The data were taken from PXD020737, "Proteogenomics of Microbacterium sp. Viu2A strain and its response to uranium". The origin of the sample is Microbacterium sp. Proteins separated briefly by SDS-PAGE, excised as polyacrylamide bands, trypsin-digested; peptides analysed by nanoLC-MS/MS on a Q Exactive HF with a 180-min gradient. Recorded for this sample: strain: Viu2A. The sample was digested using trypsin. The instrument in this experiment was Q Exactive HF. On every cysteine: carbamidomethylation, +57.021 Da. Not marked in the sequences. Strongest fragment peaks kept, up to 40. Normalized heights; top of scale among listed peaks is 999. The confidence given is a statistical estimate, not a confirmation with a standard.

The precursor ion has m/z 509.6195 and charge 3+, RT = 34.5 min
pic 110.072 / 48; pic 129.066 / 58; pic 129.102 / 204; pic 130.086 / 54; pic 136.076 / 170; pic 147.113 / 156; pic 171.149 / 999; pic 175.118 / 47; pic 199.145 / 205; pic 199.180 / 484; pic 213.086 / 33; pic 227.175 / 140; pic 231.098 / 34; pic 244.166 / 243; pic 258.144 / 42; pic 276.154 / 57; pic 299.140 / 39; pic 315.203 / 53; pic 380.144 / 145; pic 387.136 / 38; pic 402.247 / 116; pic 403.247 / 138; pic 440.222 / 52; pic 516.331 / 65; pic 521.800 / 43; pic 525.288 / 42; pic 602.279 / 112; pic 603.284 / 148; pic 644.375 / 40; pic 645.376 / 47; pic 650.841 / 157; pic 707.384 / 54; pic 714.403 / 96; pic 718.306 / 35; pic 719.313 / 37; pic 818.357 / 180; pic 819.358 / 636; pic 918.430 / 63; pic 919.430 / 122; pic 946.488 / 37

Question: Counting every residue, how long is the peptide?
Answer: A total of 14 residues.

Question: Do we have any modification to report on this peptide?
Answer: No, none to report.

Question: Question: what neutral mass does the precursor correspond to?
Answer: 1525.837 Da; that is (m/z − 1.00728) times 3.

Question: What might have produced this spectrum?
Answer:
  LLEEAEKAKAEAPK	99%

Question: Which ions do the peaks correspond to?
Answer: 129.102 = y1-H2O | 130.086 = y1-NH3 | 147.113 = y1 | 199.180 = a2 | 227.175 = b2 | 244.166 = y2 | 258.144 = y5^2 | 315.203 = y3 | 521.800 = y10^2 | 650.841 = y12^2 | 707.384 = y13^2

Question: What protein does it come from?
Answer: Membrane protein insertase YidC (yidC, A0AAD3ZX60, Microbacterium maritypicum), residues 326 to 339 (other genes whose proteins hold it: 1).

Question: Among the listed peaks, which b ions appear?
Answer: b2.